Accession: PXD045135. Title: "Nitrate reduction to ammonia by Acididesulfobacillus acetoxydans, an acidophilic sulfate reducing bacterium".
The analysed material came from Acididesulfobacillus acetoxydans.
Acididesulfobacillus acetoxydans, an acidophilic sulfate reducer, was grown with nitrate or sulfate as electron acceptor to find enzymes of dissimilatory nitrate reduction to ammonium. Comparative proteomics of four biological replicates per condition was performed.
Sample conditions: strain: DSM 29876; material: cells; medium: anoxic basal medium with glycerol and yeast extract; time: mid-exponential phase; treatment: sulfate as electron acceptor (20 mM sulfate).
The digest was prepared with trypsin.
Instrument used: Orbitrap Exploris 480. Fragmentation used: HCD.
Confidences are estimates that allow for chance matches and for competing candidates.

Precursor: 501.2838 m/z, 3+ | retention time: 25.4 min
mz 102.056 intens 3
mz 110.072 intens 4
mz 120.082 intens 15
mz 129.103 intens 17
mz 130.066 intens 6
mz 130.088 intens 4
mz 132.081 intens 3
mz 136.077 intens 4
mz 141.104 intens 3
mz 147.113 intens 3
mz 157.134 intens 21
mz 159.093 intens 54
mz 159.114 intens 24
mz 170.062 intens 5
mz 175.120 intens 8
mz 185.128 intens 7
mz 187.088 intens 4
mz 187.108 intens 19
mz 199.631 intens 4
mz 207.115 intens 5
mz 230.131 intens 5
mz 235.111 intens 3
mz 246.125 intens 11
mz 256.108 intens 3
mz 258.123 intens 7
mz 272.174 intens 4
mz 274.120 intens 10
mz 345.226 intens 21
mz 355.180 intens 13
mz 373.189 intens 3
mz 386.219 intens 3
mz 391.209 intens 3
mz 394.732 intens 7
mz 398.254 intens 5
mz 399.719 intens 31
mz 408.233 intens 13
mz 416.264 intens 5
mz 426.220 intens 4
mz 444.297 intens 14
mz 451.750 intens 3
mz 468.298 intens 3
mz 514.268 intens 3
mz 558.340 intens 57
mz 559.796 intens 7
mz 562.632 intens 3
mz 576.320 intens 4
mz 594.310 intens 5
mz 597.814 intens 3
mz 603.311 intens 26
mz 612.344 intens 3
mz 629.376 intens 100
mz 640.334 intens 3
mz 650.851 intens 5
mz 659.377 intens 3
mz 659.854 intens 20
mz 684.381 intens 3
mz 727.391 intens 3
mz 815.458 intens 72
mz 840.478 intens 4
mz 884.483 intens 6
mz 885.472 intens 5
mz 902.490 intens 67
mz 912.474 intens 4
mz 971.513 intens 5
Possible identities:
- VAARIMEEASIRR (good, 90%)
Modifications: none
Formula: C62H112N22O19S
Monoisotopic mass: 1500.8195 Da
Explained intensity: 5%
Backbone bonds with an ion: 5 of 12
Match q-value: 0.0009
Protein's organism: Acididesulfobacillus acetoxydans
Measured neutral mass: 1500.830 Da
Order not shown by the fragments: V1-R4, I5-E7, E8-A9, I11-R12
Fragment assignments:
mz 102.056 intens 3 = imm(E)
mz 110.072 intens 4 = n/a
mz 120.082 intens 15 = n/a
mz 129.103 intens 17 = n/a
mz 130.066 intens 6 = n/a
mz 130.088 intens 4 = n/a
mz 132.081 intens 3 = n/a
mz 136.077 intens 4 = n/a
mz 141.104 intens 3 = n/a
mz 147.113 intens 3 = n/a
mz 157.134 intens 21 = n/a
mz 159.093 intens 54 = n/a
mz 159.114 intens 24 = n/a
mz 170.062 intens 5 = n/a
mz 175.120 intens 8 = y1
mz 185.128 intens 7 = n/a
mz 187.088 intens 4 = n/a
mz 187.108 intens 19 = n/a
mz 199.631 intens 4 = b4++
mz 207.115 intens 5 = n/a
mz 230.131 intens 5 = n/a
mz 235.111 intens 3 = n/a
mz 246.125 intens 11 = n/a
mz 256.108 intens 3 = n/a
mz 258.123 intens 7 = n/a
mz 272.174 intens 4 = n/a
mz 274.120 intens 10 = n/a
mz 345.226 intens 21 = n/a
mz 355.180 intens 13 = n/a
mz 373.189 intens 3 = n/a
mz 386.219 intens 3 = b7++
mz 391.209 intens 3 = n/a
mz 394.732 intens 7 = n/a
mz 398.254 intens 5 = b4
mz 399.719 intens 31 = n/a
mz 408.233 intens 13 = n/a
mz 416.264 intens 5 = n/a
mz 426.220 intens 4 = n/a
mz 444.297 intens 14 = y3
mz 451.750 intens 3 = n/a
mz 468.298 intens 3 = n/a
mz 514.268 intens 3 = n/a
mz 558.340 intens 57 = n/a
mz 559.796 intens 7 = n/a
mz 562.632 intens 3 = n/a
mz 576.320 intens 4 = n/a
mz 594.310 intens 5 = n/a
mz 597.814 intens 3 = n/a
mz 603.311 intens 26 = n/a
mz 612.344 intens 3 = n/a
mz 629.376 intens 100 = n/a
mz 640.334 intens 3 = n/a
mz 650.851 intens 5 = n/a
mz 659.377 intens 3 = n/a
mz 659.854 intens 20 = n/a
mz 684.381 intens 3 = n/a
mz 727.391 intens 3 = n/a
mz 815.458 intens 72 = n/a
mz 840.478 intens 4 = n/a
mz 884.483 intens 6 = n/a
mz 885.472 intens 5 = n/a
mz 902.490 intens 67 = n/a
mz 912.474 intens 4 = n/a
mz 971.513 intens 5 = b9